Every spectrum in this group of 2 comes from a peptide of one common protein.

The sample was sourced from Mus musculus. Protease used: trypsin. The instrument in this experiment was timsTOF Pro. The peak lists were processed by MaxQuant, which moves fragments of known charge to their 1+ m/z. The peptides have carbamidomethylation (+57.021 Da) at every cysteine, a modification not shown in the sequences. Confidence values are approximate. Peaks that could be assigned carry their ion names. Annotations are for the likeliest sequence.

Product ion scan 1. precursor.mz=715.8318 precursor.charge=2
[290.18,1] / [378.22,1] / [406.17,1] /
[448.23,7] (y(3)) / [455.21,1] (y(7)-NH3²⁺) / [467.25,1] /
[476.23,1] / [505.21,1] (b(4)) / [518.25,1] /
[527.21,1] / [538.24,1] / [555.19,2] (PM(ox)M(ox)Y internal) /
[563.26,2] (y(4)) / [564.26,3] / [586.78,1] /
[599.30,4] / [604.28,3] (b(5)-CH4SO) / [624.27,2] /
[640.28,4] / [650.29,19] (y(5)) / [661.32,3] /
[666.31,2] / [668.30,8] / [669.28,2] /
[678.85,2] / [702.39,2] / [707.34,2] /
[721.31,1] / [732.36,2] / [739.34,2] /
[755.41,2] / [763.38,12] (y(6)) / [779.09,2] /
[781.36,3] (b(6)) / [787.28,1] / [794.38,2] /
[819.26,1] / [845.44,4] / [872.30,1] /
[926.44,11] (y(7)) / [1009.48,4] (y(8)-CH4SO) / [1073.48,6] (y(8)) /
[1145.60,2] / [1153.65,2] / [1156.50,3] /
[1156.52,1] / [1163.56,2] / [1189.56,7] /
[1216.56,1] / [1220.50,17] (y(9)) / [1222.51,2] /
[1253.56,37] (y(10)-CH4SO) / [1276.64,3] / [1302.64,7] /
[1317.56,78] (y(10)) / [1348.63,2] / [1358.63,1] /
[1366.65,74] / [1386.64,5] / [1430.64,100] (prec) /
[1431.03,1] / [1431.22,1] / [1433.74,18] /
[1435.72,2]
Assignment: LPM(ox)M(ox)YISDCLR, probability 90%

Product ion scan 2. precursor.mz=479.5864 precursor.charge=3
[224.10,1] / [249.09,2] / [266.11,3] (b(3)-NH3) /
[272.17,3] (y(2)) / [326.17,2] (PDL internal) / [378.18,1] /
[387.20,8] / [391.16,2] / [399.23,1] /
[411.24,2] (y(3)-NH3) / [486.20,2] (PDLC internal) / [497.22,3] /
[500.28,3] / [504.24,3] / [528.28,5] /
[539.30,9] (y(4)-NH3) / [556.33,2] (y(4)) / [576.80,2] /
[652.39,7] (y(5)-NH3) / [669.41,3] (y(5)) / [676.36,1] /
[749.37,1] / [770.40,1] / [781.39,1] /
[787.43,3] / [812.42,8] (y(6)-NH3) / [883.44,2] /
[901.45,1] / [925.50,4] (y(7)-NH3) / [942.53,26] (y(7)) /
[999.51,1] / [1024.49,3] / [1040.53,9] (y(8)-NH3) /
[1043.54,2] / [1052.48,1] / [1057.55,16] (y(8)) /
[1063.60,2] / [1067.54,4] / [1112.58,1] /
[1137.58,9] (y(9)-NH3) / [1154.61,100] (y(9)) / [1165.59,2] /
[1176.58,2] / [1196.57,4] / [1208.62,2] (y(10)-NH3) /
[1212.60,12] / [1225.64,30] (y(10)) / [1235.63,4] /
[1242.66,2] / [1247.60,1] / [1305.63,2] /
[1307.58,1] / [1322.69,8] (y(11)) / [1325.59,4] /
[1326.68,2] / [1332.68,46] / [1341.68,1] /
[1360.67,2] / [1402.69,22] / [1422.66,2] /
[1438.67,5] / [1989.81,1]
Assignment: NPAPDLCIQRPR, probability 99%

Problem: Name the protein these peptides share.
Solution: L-threonine 3-dehydrogenase, mitochondrial (Tdh, Q8K3F7).

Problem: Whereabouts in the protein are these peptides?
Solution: NPAPDLCIQRPR (181-192), LPMMYISDCLR (263-273).

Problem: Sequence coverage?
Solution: In residues: 23 of 373, or 6%.